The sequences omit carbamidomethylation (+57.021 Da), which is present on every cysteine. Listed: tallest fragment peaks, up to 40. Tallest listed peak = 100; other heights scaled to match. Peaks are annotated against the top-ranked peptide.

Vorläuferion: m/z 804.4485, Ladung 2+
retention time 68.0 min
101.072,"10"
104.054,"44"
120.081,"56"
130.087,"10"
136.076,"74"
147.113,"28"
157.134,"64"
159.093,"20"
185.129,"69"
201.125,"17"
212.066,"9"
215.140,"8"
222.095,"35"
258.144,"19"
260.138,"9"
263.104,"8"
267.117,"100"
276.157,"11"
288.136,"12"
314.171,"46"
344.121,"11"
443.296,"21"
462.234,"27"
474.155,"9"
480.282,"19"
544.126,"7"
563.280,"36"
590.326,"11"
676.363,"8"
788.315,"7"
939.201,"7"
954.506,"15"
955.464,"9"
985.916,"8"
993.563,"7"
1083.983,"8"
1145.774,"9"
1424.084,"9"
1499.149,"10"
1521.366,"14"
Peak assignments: 101.072 -> imm(Q); 120.081 -> imm(F); 130.087 -> y1-NH3; 136.076 -> imm(Y); 147.113 -> y1; 157.134 -> a2; 185.129 -> b2; 314.171 -> b3; 462.234 -> int(QYGI); 480.282 -> y4; 954.506 -> y8
Peptide matches: {"AIEVLQAFQQYGIK": "probable, 90%"}
Monoisotopic mass: 1606.8719 Da | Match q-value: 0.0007 | Protein: Tetratricopeptide repeat protein (HMPREF9195_00105, A0AA87NNY9) | Precursor neutral mass: 1606.882 Da

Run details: Conditions of this sample: material: cell pellet. Protein digestion was performed with trypsin. Instrument: Q Exactive.